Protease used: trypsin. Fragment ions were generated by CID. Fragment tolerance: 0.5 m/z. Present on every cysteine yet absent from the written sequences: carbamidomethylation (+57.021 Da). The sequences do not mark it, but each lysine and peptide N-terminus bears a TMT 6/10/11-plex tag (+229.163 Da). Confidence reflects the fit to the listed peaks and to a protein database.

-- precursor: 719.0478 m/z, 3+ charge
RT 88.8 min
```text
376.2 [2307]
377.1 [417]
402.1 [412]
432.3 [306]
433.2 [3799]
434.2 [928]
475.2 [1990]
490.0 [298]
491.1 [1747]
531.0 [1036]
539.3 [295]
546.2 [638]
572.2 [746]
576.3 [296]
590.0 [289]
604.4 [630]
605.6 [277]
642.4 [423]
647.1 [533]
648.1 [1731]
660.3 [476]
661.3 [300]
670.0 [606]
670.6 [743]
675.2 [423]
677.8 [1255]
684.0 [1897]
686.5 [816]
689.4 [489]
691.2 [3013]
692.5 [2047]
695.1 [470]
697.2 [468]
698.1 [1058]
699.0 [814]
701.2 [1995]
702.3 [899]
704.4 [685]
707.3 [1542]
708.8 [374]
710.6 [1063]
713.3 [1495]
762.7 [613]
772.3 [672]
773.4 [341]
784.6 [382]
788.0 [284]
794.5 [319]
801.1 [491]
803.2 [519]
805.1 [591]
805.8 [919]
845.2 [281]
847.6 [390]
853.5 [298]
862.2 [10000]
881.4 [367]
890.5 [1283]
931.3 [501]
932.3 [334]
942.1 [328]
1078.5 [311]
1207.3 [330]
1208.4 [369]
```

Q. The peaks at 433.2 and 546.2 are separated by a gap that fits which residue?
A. A difference of 113.0 is observed; it matches leucine or isoleucine (L/I), residue mass 113.1.

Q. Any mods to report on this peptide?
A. No reportable modification.

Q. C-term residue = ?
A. Lysine, i.e. K.

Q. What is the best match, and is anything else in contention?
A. NLLEMTFECQNLGK
Conf.: high

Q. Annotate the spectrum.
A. 376.2 y(1), 433.2 y(2), 546.2 y(3), 660.3 y(4), 475.2 y(6)^2+, 539.3 y(7)^2+, 1078.5 b(7), 805.8 b(11)^2+, 862.2 b(12)^2+, 890.5 b(13)^2+, 531.0 b(7)-H2O^2+ or y(7)-NH3^2+, 713.3 prec-H2O^3+, 377.1 y(1) 13C, 434.2 y(2) 13C

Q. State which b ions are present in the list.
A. b7, b11, b12 and b13.

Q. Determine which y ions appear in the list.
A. y1, y2, y3, y4, y6 and y7.

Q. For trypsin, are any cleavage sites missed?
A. The peptide contains none.